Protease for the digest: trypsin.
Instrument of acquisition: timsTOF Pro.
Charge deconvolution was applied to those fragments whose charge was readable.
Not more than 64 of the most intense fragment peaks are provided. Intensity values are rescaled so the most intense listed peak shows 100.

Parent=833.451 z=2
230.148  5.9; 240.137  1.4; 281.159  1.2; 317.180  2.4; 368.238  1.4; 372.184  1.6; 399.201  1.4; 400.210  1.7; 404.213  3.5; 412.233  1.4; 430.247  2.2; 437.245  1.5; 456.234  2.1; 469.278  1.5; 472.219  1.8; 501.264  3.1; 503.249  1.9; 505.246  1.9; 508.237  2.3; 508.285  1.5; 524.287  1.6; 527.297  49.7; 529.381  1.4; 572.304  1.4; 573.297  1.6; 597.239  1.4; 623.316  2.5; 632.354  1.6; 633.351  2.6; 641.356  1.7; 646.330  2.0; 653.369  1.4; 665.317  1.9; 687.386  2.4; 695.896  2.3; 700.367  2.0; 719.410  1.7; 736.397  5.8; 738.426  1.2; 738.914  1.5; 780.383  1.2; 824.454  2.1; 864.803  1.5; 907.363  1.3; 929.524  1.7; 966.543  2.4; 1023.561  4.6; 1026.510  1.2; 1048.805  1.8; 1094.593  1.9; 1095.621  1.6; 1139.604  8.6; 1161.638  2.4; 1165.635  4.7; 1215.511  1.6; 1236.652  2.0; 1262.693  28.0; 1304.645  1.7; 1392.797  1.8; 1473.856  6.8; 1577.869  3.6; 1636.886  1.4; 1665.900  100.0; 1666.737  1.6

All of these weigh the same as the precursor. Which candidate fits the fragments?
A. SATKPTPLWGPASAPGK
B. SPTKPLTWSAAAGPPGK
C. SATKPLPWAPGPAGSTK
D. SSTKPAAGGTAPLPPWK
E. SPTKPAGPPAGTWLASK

Answer: D
b and y ions matched to peaks: 0 for A, 0 for B, 0 for C, 15 for D and 1 for E.

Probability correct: 99%
Annotated peaks:
430.247,y3
527.297,y4
966.543,y9
1023.561,y10
1094.593,y11
1165.635,y12
1262.693,y13
695.896,y14 2+
404.213,b4
501.264,b5
572.304,b6
700.367,b8
1026.510,b12
1139.604,b13
1236.652,b14
412.233,y3-H2O
687.386,y14-NH3 2+
456.234,b11-H2O 2+
505.246,b12-NH3 2+
824.454,precursor-H2O 2+
1665.900,precursor
230.148,internal-TK
317.180,internal-STK